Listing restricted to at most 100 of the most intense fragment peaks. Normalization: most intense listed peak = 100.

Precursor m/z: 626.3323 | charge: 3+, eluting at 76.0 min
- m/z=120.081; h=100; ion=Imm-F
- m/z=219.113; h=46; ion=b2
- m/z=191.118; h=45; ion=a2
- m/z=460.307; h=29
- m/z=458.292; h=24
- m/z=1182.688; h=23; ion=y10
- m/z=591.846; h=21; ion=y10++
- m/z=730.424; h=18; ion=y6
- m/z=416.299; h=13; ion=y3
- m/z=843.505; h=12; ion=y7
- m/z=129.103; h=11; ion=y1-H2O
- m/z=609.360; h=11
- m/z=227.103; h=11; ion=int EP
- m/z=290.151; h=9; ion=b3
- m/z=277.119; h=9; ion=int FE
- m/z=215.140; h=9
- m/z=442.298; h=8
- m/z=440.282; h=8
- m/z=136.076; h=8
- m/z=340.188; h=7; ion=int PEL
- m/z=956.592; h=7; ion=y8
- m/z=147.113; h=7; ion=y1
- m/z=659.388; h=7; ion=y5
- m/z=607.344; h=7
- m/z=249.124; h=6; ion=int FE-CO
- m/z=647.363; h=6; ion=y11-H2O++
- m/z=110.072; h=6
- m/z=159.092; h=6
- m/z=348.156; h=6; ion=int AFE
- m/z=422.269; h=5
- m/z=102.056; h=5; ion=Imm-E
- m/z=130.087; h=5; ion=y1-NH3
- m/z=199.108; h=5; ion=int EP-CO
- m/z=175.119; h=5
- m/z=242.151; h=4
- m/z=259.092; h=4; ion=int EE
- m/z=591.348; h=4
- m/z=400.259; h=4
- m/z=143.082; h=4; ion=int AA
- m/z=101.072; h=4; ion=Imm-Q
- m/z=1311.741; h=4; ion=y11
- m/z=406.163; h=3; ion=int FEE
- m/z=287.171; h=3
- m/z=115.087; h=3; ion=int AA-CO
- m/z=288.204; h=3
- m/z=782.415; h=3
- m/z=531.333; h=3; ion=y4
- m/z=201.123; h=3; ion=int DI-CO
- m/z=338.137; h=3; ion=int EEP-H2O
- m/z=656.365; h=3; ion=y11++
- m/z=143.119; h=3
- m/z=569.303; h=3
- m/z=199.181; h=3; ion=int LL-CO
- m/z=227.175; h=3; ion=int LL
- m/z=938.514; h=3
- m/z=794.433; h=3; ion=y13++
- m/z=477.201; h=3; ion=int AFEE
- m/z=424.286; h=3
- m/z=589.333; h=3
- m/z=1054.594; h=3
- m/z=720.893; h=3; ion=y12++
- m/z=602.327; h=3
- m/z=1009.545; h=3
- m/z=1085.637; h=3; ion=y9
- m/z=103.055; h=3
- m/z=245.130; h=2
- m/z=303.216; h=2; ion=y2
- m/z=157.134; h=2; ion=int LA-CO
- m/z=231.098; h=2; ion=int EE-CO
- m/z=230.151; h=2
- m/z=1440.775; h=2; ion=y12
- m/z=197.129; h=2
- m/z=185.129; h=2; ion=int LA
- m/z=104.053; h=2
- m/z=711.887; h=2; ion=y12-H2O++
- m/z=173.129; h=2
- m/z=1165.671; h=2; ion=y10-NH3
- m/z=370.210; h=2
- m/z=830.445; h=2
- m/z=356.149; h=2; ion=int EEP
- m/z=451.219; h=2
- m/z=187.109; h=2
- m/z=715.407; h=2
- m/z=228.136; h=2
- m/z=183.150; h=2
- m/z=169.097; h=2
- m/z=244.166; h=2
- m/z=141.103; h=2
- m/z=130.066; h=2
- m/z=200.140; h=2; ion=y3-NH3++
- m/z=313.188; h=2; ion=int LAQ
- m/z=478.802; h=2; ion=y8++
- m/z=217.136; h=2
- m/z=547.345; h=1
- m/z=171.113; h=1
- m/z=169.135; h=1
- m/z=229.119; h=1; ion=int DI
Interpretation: FAAFEEPELLAQDIRK
Confidence: 99%
Modifications: none | Error: +1.1 ppm | Intensity explained: 68% | Backbone bonds with an ion: 14 of 15 | Species: Homo sapiens | Order not shown by the fragments: F1-A2

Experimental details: This one is from Homo sapiens. Ion dissociation was performed by HCD.